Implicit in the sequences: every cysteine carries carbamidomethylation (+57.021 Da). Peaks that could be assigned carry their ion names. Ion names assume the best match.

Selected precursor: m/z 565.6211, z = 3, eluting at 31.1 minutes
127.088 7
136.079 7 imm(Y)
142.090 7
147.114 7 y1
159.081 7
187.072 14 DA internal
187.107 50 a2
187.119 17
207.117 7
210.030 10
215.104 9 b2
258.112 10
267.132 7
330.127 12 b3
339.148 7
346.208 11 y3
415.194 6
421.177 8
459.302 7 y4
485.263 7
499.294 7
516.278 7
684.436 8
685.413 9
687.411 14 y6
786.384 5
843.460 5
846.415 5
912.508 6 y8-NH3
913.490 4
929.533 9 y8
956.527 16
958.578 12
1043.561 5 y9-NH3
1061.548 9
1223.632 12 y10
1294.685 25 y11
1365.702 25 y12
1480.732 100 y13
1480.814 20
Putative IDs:
1) DVDAAYMNKVELQAK [0.90]
Modified residues: none | Elemental formula: C73H119N19O25S | Calculated monoisotopic mass: 1693.8345 Da | Precursor error: +4.1 ppm | Bonds covered: 9 of 14 | Residues the ladder does not order: D1-V2, Y6-M7, N8-K9, V10-E11, Q13-A14

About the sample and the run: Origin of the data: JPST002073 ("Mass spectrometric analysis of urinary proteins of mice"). The sample was prepared from Mus musculus. The study identifies urinary proteins that rise when proximal tubular endocytic uptake via megalin is lost. Urine from conditional megalin knockout mice was compared with control mice, and urine from cilastatin-treated C57BL/6J mice with vehicle-treated mice, with four mice per group and two injections per sample. Recorded for this sample: material: urine. Digestion enzyme: trypsin. Acquired on TripleTOF 5600.